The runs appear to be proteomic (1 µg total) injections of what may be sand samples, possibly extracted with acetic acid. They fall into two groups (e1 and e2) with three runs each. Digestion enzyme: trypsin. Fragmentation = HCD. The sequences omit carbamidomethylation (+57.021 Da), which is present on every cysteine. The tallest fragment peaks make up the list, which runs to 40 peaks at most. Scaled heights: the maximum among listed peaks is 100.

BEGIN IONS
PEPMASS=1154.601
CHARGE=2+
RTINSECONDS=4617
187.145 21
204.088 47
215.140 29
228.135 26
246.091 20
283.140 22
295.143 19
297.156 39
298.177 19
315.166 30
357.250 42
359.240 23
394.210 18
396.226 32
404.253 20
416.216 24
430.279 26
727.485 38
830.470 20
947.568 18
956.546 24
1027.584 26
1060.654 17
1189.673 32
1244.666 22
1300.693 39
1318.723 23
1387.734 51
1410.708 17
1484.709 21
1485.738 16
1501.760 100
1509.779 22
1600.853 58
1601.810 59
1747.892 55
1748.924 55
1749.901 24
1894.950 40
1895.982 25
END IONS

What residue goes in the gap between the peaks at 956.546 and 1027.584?
The residue matching the gap of 71.038 is alanine (A), residue mass 71.037.

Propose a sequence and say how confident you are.
LNSVFFVNSGSEANDLALALAR (secure, 99%)

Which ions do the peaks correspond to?
| m/z | ion |
|---|---|
| 228.135 | b2 |
| 295.143 | FF internal |
| 297.156 | b3-H2O |
| 315.166 | b3 |
| 359.240 | y3 |
| 394.210 | VFF internal |
| 396.226 | b4-H2O |
| 430.279 | y4 |
| 727.485 | y7 |
| 956.546 | y9 |
| 1027.584 | y10 |
| 1300.693 | y13 |
| 1387.734 | y14 |
| 1484.709 | y15-NH3 |
| 1501.760 | y15 |
| 1600.853 | y16 |
| 1747.892 | y17 |
| 1894.950 | y18 |

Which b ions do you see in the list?
b2 and b3.

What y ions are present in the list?
y3, y4, y7, y9, y10, y13, y14, y15, y16, y17 and y18.

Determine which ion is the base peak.
The peak at m/z 1501.760 is y15: the last 15 residues (NSGSEANDLALALAR), charge 1+.

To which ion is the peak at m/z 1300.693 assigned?
The annotation at m/z 1300.693 is y13, which stands for the last 13 residues (GSEANDLALALAR), charge 1+.